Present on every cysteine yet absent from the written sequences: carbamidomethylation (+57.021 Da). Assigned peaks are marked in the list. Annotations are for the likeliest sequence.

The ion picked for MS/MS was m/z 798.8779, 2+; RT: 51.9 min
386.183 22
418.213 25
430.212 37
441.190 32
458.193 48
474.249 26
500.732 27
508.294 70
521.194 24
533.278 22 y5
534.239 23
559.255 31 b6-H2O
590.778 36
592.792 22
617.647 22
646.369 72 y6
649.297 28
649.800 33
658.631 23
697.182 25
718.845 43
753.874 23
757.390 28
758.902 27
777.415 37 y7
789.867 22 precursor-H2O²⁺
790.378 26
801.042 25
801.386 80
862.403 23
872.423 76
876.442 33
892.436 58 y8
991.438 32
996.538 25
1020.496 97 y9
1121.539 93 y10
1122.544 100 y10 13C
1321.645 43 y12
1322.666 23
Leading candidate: SGMSLTQDMLSGELK
Probability: 90%
Chemical formula: C65H113N17O25S2 | Calculated mass: 1595.7535 Da | Stretches of unproven order: S1-M3, S4-L5, S11-K15

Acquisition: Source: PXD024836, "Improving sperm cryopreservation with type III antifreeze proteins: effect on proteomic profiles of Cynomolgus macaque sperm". Sample details: organism: Macaca fascicularis; material: sperm. Proteins were digested with trypsin. Spectrometer: timsTOF Pro.